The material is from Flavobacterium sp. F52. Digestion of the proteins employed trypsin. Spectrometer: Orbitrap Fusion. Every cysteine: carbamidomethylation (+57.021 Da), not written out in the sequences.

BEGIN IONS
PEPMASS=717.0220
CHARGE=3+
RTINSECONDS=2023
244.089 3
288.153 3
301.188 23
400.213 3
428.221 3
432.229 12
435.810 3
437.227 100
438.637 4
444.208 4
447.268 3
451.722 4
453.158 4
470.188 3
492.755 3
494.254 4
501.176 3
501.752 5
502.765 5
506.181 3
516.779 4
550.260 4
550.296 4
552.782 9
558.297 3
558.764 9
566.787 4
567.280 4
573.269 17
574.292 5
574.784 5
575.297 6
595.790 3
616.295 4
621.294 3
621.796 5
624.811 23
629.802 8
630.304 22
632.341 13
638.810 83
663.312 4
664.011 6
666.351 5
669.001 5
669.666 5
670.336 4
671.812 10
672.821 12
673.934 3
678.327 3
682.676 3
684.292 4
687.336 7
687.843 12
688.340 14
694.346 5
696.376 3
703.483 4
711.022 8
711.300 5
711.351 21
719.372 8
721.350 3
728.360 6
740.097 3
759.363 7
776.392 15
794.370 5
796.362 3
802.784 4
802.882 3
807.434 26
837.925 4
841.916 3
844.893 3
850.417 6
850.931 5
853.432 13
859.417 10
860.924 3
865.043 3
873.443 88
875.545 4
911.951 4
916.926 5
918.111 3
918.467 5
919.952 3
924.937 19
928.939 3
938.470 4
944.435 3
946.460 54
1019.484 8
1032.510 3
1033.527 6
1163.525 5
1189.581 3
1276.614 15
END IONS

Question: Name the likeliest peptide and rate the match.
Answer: SGIGEIHIPENEPGSSIMPGK (very high, 99%)

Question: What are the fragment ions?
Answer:
- 288.153: int(SSI)
- 301.188: y3
- 428.221: y9-H2O 2+
- 432.229: y4
- 437.227: y9 2+
- 444.208: b5
- 470.188: int(PENE)
- 501.752: y10 2+
- 550.260: y11-NH3 2+
- 558.764: y11 2+
- 573.269: int(PGSSIM)
- 574.292: b11 2+
- 629.802: b12-H2O 2+
- 630.304: b12-NH3 2+
- 632.341: y6
- 638.810: b12 2+
- 663.312: y13-NH3 2+
- 666.351: a7
- 669.001: y19 3+
- 671.812: y13 2+
- 678.327: b13-H2O 2+
- 687.336: b13 2+
- 694.346: b7
- 711.022: prec-H2O 3+
- 711.351: prec-NH3 3+
- 719.372: y7
- 728.360: y14 2+
- 759.363: b15 2+
- 776.392: y8
- 794.370: b16-NH3 2+
- 802.882: b16 2+
- 807.434: b8
- 850.417: b17-H2O 2+
- 853.432: y16 2+
- 859.417: b17 2+
- 873.443: y9
- 924.937: b18 2+
- 946.460: y18 2+
- 1033.527: b10
- 1276.614: b12